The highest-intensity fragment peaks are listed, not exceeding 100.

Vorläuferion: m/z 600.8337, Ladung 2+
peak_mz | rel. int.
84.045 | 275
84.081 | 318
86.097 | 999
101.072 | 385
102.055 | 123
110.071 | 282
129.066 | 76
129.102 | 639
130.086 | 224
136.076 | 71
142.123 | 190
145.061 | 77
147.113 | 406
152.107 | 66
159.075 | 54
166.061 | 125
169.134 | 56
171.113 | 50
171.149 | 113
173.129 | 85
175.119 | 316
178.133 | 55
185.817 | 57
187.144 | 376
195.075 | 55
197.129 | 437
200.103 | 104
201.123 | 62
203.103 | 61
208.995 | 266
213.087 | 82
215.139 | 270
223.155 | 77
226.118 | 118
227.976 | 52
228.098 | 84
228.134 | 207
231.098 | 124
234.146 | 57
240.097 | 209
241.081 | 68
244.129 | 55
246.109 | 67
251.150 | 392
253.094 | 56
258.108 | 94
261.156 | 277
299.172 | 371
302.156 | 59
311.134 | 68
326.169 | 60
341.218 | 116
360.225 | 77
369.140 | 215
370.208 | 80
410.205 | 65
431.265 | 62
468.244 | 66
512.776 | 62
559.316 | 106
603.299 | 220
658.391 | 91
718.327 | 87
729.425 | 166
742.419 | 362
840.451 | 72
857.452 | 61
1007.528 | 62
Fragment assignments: 147.11 = y(1)+; 261.16 = y(2)+; 360.23 = y(3)+; 431.27 = y(4)+; 559.32 = y(5)+; 658.39 = y(6)+; 729.43 = y(7)+; 215.14 = b(2)+; 129.10 = y(1)-H2O+; 130.09 = y(1)-NH3+; 244.13 = y(2)-NH3+; 840.45 = y(8)-NH3+; 197.13 = b(2)-H2O+; 326.17 = b(3)-H2O+; 187.14 = a(2)+; 299.17 = int. QAV; 370.21 = int. AVQA; 84.05 = immonium E-H2O; 84.08 = immonium K-NH3; 86.10 = immonium L/I; 101.07 = immonium Q; 102.06 = immonium E
Candidate sequences:
1. LTEQAVQAVNK (prob. 99%)
PTMs: none
Chemical formula: C51H89N15O18
Calculated mass: 1199.6510 Da
Share of listed intensity explained: 52%
Organism: Felis catus
Measured neutral mass: 1199.653 Da
Order taken from the database: L1-T2, E3-Q4

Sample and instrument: Sampled organism(s): Felis catus. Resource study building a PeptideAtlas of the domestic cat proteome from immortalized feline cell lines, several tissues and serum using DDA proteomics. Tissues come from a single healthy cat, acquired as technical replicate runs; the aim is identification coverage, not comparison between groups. Sample conditions: material: brain tissue; health: healthy. The digestion used trypsin. The instrument was Q Exactive HF, and the fragmentation method was HCD.